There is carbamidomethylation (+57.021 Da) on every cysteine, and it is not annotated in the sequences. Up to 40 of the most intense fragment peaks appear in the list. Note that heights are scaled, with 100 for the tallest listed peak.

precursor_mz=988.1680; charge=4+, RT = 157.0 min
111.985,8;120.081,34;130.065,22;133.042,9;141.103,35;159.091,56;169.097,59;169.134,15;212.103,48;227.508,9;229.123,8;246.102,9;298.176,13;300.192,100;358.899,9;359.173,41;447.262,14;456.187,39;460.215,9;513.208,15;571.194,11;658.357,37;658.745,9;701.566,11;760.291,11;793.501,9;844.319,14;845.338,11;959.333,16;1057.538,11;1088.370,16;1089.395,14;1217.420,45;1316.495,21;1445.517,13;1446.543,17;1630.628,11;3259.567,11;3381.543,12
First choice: GCHESCLDEEVEGQGFCSGPGWDPVTGWGTPNFPAL
Conf.: 90%
Modifications: only the fixed ones
Elemental formula: C171H241N45O58S3
Intensity explained: 75%
Bond coverage: 11 of 35
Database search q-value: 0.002
From protein: Tripeptidyl-peptidase 1 (TPP1, O14773)
Protein positions: 521-556
Protein's organism: Homo sapiens
Precursor neutral mass: 3948.643 Da
Peptide ends: one end was not made by the enzyme
Assignments: 120.081 [immonium F]; 133.042 [immonium C(cam)]; 141.103 [internal-PA-CO]; 159.091 [immonium W]; 169.097 [internal-PA]; 212.103 [internal-PN]; 298.176 [internal-PVT]; 300.192 [y3]; 359.173 [internal-PNF]; 447.262 [y4]; 456.187 [internal-PGWD]; 571.194 [b5]; 658.357 [y6]; 658.745 [b11^2+]; 844.319 [b7]; 959.333 [b8]; 1088.370 [b9]; 1217.420 [b10]; 1316.495 [b11]; 1445.517 [b12]; 1630.628 [b14]

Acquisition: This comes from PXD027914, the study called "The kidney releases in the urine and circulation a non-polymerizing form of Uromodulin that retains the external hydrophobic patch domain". This one is from Homo sapiens. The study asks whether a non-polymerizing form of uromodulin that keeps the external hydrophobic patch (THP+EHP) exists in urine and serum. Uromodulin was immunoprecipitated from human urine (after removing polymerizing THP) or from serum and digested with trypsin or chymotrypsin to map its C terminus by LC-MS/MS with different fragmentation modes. Digestion protease: trypsin. Fragmented using HCD.